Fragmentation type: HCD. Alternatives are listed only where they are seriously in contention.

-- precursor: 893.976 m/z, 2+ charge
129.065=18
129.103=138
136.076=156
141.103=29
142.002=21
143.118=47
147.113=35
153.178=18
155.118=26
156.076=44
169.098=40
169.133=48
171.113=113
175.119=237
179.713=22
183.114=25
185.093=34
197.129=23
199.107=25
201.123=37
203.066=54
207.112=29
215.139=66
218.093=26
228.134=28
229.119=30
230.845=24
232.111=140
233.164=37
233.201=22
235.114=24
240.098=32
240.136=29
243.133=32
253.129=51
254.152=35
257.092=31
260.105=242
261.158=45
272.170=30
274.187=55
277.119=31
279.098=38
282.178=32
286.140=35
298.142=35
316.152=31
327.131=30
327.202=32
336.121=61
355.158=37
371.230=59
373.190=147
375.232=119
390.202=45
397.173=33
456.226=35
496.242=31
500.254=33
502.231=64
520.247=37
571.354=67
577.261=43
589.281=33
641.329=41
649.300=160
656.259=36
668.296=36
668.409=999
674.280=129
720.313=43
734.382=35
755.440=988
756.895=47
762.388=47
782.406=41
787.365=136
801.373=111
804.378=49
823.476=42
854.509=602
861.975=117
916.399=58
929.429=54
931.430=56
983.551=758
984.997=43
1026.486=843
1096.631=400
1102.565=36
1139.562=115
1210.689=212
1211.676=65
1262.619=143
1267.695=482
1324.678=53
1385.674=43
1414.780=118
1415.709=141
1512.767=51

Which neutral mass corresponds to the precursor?
1785.937 Da, obtained as 2 × (m/z − 1.00728).

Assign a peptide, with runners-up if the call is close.
1. GLDSFGNLEVSPPVTVR (near certain)

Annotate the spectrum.
668.41 -> y6; 755.44 -> y7; 983.55 -> y9; 854.51 -> y8; 1267.70 -> y12; 1096.63 -> y10; 175.12 -> y1; 1210.69 -> y11; 787.37 -> b8-NH3; 674.28 -> b7-NH3; 375.23 -> y3; 1414.78 -> y13; 171.11 -> b2; 571.35 -> y5; 215.14 -> LE-CO internal; 502.23 -> b5-H2O; 916.40 -> b9-NH3; 274.19 -> y2; 203.07 -> DS internal; 804.38 -> b8; 169.13 -> PV-CO internal; 143.12 -> a2; 577.26 -> b6; 355.16 -> b4-H2O; 201.12 -> VT internal; 520.25 -> b5; 286.14 -> b3; 185.09 -> SP internal; 243.13 -> LE internal; 316.15 -> LDS internal; 229.12 -> LD internal; 228.13 -> NL internal; 183.11 -> VT-H2O internal; 197.13 -> PV internal